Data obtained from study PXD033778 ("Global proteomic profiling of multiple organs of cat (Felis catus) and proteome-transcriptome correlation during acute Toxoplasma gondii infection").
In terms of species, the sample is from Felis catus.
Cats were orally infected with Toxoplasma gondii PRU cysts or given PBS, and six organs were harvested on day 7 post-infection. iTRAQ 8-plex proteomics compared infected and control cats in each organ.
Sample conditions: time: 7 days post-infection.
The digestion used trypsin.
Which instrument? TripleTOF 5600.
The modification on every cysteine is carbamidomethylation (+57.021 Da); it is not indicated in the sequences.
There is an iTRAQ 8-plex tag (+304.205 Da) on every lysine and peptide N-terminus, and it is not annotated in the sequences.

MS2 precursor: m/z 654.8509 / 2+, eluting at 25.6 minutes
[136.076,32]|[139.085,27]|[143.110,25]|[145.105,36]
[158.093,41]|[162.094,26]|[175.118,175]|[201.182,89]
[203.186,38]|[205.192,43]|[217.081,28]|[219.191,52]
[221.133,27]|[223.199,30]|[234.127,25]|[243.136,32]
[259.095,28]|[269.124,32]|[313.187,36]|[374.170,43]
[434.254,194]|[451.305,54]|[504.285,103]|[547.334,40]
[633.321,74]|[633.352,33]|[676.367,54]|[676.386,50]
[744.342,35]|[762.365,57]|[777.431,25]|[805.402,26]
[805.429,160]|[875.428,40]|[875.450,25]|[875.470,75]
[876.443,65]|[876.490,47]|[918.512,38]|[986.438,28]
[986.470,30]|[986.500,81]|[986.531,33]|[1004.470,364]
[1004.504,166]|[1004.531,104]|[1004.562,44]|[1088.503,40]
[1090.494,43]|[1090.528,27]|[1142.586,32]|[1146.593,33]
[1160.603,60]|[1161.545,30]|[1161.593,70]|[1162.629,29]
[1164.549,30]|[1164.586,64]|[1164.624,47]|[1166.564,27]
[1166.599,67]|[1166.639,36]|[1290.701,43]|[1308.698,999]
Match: ELEEISER
Estimated confidence: 95%
Other possibilities: none
Molecular formula: C48[13C]7H93N14[15N]O21
Theoretical neutral mass: 1307.6876 Da
Backbone bonds with an ion: 6 of 7
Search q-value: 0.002
Residues the ladder does not order: S6-E7
Annotated peaks: {"y1": 175.118, "y4": 504.285, "y5": 633.321, "y6": 762.365, "y7": 875.450, "b1": 434.254, "b2": 547.334, "b3": 676.386, "b4": 805.429, "b5": 918.512, "y1-17": 158.093, "y3-17": 374.170, "a4": 777.431, "prec": 1308.698}